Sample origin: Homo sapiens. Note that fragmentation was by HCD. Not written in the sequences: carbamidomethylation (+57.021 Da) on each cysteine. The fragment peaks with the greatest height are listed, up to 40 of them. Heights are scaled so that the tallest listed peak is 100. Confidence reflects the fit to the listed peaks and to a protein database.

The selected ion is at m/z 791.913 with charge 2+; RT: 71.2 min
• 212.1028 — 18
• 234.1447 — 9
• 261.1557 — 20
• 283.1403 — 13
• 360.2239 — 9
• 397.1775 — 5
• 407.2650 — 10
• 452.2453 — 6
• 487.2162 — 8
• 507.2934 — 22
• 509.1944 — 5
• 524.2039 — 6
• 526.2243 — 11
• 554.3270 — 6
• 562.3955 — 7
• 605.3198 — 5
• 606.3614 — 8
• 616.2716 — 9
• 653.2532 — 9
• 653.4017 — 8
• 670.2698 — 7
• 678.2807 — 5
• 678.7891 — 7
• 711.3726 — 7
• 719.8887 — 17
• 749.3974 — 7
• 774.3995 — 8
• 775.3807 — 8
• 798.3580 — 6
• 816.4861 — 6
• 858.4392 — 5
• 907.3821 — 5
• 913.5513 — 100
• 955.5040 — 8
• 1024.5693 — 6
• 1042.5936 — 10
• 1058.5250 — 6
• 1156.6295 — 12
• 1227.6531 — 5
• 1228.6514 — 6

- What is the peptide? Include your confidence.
  GSPNANEPPLVFVGKG 99%

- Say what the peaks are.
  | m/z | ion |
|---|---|
| 212.1028 | internal PN |
| 261.1557 | y3 |
| 283.1403 | internal PNA |
| 360.2239 | y4 |
| 407.2650 | internal PPLV |
| 507.2934 | y5 |
| 526.2243 | internal PNANE |
| 606.3614 | y6 |
| 653.2532 | b7-17 |
| 653.4017 | internal PPLVFV |
| 711.3726 | y14-17^2 |
| 719.8887 | y14^2 |
| 913.5513 | y9 |
| 1042.5936 | y10 |
| 1058.5250 | b11-18 |
| 1156.6295 | y11 |

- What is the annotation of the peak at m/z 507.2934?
  The peak at m/z 507.2934 belongs to y5, i.e. the last 5 residues (FVGKG), charge 1+.